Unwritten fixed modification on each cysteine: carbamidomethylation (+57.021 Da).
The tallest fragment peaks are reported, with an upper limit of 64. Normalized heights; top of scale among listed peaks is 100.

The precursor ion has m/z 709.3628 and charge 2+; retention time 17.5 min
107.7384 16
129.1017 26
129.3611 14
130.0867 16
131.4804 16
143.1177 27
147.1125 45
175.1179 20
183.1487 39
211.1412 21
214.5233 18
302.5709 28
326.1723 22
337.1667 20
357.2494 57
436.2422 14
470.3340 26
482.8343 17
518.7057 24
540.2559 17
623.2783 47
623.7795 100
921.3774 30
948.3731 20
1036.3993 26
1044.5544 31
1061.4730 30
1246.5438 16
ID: TGNTTDDKDIPIK
Reliability: 0.90
Calculated monoisotopic mass: 1416.7096 Da; Precursor mass error: +1.0 ppm; Explained intensity: 32%; Bonds covered: 4 of 12; Taxon: Aspergillus brasiliensis
Explained peaks: y1-H2O at 129.1017, y1-NH3 at 130.0867, y1 at 147.1125, DIP internal at 326.1723, y3 at 357.2494, y4 at 470.3340, y9 at 1044.5544, b10 at 1061.4730

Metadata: Organism of origin: Aspergillus brasiliensis CBS 101740. Sample conditions: strain: CBS 101740; material: conidia; treatment: pulsed light; dose: 1.24 J/cm2. Protein digestion was performed with trypsin. Instrument | Q Exactive HF.